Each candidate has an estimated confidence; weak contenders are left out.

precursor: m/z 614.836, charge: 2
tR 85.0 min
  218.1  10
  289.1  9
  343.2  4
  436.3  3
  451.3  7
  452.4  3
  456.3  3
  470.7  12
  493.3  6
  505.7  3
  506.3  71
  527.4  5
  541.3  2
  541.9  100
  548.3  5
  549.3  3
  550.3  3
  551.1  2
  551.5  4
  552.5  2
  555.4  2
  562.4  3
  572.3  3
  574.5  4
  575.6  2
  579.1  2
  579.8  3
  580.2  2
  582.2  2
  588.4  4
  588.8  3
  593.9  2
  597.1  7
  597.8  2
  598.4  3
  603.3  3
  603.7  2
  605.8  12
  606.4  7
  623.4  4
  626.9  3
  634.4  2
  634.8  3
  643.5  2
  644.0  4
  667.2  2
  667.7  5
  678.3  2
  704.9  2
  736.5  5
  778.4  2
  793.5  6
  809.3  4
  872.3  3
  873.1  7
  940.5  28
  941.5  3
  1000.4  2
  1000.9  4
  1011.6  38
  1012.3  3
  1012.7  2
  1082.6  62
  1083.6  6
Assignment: (tmtpro)-GFNLGFAAQ
P(correct): 0.99
Next best: nothing close
Mods: a TMTpro tag on the N-terminus; Chemical formula: C51[13C]7H86N12[15N]2O15; Matched intensity: 37%; Observed mass: 1227.657 Da; Specificity: one end was not made by the enzyme
Explained peaks:
218.1 y2+
289.1 y3+
436.3 y4+
493.3 y5+
588.4 y6-H2O+
605.8 parent-H2O++
623.4 b3+
736.5 b4+
793.5 b5+
940.5 b6+
941.5 b6+ iso1
1011.6 b7+
1082.6 b8+
1083.6 b8+ iso1

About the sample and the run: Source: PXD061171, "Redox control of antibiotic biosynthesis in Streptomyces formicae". The sample originates from Streptomyces formicae. Conditions of this sample: material: whole-cell biomass; medium: SFM agar; time: 5 days growth. Digested with trypsin. The peptide ions were fragmented by CID; the mass spectrometer was Orbitrap Eclipse. Fragment masses are of low resolution, good to about 0.5 m/z.